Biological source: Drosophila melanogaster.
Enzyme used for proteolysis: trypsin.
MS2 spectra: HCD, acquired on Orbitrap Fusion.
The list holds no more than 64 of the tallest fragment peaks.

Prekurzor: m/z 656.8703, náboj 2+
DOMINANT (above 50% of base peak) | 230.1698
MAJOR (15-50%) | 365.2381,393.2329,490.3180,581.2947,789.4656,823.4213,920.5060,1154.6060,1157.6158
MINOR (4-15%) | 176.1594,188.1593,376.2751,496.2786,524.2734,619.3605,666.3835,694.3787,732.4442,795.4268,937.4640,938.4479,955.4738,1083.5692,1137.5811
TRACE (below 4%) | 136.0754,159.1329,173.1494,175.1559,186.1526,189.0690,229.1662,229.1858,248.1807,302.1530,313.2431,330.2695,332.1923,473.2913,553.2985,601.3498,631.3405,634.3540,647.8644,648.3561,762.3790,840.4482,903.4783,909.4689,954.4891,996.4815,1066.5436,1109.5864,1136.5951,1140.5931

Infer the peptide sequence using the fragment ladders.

Precursor: m/z 656.8703; charge: 2+; neutral mass: 1311.726 Da.

y fragments, read from the C-terminus, starting with one water and one proton (19.018):
y1 376.2751: +357.2573 = K(+229.16)
y2 490.3180: +114.0429 = N
y3 619.3605: +129.0425 = E
y4 732.4442: +113.0837 = L/I
y5 789.4656: +57.0214 = G
y6 920.5060: +131.0404 = M
From the last y ion to the intact peptide (MH+): 392.23 = Y with the terminal +229.16

b ions in order from the N-terminus, measured from a proton (1.007):
b1 393.2329: +392.2256 = Y with the terminal +229.16
b2 524.2734: +131.0405 = M
b3 581.2947: +57.0213 = G
b4 694.3787: +113.0840 = L/I
b5 823.4213: +129.0426 = E
b6 937.4640: +114.0427 = N
Delta (MH+ - H2O - last b): 357.26 = K(+229.16)

The matched peptide reads (tmt)-YMGLENK(tmt) and has a calculated mass of 1311.726 Da. Caveat: nothing in these steps tells L from I.

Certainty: 99%
Peak identities: y1 at 376.2751 | y2 at 490.3180 | y3 at 619.3605 | y4 at 732.4442 | y5 at 789.4656 | y6 at 920.5060 | b1 at 393.2329 | b2 at 524.2734 | b3 at 581.2947 | b4 at 694.3787 | b5 at 823.4213 | b6 at 937.4640 | y2-NH3 at 473.2913 | y3-H2O at 601.3498 | y6-NH3 at 903.4783 | a1 at 365.2381 | a2 at 496.2786 | a3 at 553.2985 | a4 at 666.3835 | a5 at 795.4268 | a6 at 909.4689 | prec-H2O²⁺ at 647.8644 | prec-NH3²⁺ at 648.3561 | int MG at 189.0690 | int MGL at 302.1530 | imm. Y at 136.0754 | tag ion at 230.1698